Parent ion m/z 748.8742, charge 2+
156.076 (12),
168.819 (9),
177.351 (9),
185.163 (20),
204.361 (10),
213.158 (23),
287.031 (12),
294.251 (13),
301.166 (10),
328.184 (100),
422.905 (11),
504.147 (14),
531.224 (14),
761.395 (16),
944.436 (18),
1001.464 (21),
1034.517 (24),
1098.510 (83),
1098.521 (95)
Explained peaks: 156.076 (y1); 531.224 (y4); 944.436 (y9); 1001.464 (y10); 1098.521 (y11); 213.158 (b2); 328.184 (b3); 1034.517 (y11-CH4SO); 185.163 (a2)
Best match: VLDAPGGGSVLVM[Oxidation]EH
Reliability: 0.99
Calculated monoisotopic mass: 1495.7341 Da
Precursor error: -0.2 ppm
Matched intensity: 64%
Cleavage: one end was not made by the enzyme
Order not shown by the fragments: V1-L2, G7-L11, V12-E14

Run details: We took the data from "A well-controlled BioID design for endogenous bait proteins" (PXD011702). Material from Homo sapiens was analysed. Sample details: strain: HCT116; material: cells; treatment: doxorubicin and biotin; dose: doxorubicin 1 µM; biotin 50 µM; time: 24 h; medium: McCoy's 5A with dialyzed FBS; extract: streptavidin enrichment of biotinylated proteins. The proteins were cleaved with trypsin. Instrument | Q Exactive. Charge deconvolution was applied to those fragments whose charge was readable.